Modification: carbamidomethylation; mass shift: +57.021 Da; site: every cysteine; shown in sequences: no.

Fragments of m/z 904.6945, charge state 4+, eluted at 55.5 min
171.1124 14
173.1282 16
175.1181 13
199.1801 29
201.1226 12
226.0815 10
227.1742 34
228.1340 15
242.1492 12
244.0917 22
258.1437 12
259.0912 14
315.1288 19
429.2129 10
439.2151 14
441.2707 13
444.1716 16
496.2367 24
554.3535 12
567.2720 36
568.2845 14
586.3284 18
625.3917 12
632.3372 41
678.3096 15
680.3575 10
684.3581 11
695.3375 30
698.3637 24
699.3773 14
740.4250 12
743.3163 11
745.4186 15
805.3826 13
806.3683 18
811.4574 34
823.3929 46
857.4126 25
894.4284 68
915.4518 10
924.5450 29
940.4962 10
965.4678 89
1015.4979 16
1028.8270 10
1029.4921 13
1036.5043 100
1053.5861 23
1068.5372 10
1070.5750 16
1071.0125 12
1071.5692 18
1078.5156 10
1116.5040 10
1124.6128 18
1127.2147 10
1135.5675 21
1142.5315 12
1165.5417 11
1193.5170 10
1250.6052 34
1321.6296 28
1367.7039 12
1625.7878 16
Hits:
- ILLDVADALEANEEEILAENEADVAAAQQAGYEK - firm
Modified residues: none; Molecular formula: C155H247N39O60; Calculated monoisotopic mass: 3614.7475 Da; Precursor mass error: +0.4 ppm; Share of listed intensity explained: 70%; Backbone bonds with an ion: 21 of 33; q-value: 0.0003
Fragment matches: 439.2151: y3 | 496.2367: y4 | 567.2720: y5 | 695.3375: y6 | 823.3929: y7 | 894.4284: y8 | 965.4678: y9 | 1036.5043: y10 | 1135.5675: y11 | 568.2845: y11^2 | 1250.6052: y12 | 1321.6296: y13 | 227.1742: b2 | 554.3535: b5 | 625.3917: b6 | 740.4250: b7 | 811.4574: b8 | 924.5450: b9 | 1053.5861: b10 | 1124.6128: b11 | 1367.7039: b13 | 1625.7878: b15 | 258.1437: y2-18 | 678.3096: y6-17 | 805.3826: y7-18 | 806.3683: y7-17 | 1116.5040: y21-17^2 | 199.1801: a2 | 171.1124: internal VA | 226.0815: internal NE-18 | 242.1492: internal VAA | 244.0917: internal NE | 259.0912: internal EE | 315.1288: internal EAN | 441.2707: internal LLDV | 444.1716: internal EANE

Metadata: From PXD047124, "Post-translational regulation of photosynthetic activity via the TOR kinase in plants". The sample is from Nicotiana benthamiana. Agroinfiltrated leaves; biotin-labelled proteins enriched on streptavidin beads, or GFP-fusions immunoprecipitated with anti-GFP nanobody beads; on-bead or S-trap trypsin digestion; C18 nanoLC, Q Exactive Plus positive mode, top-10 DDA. Conditions of this sample: material: leaf; treatment: vehicle (DMSO). Digestion enzyme: trypsin. Fragmentation was done with HCD.